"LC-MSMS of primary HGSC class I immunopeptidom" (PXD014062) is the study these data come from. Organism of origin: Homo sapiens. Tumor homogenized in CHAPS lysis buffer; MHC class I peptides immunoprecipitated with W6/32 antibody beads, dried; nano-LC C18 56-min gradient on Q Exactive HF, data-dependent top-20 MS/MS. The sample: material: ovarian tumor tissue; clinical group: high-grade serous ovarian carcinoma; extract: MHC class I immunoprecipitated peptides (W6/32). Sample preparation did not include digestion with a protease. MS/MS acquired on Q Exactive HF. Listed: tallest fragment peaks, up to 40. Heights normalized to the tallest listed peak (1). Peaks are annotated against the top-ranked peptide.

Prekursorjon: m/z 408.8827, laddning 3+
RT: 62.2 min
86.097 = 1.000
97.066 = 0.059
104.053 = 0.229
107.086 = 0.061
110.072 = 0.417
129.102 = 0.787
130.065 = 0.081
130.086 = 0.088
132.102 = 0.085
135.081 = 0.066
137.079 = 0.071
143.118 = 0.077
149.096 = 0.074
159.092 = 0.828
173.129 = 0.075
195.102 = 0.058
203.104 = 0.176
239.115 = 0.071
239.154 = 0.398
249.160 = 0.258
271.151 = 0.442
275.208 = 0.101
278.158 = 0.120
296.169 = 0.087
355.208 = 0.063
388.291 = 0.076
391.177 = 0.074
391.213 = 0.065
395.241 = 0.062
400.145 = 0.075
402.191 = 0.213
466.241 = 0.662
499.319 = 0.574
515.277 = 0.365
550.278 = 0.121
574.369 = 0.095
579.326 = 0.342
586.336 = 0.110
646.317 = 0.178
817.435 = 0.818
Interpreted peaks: 86.097 imm. L/I, 466.241 y3, 271.151 b2, 515.277 b4, 579.326 y4, 104.053 imm. M, 402.191 b3, 646.317 b5
Possible peptides:
#1 NRMLMIQRY, 0.99
Calculated monoisotopic mass: 1223.6267 Da
Matched intensity: 36%
Species: Homo sapiens
Precursor neutral mass: 1223.626 Da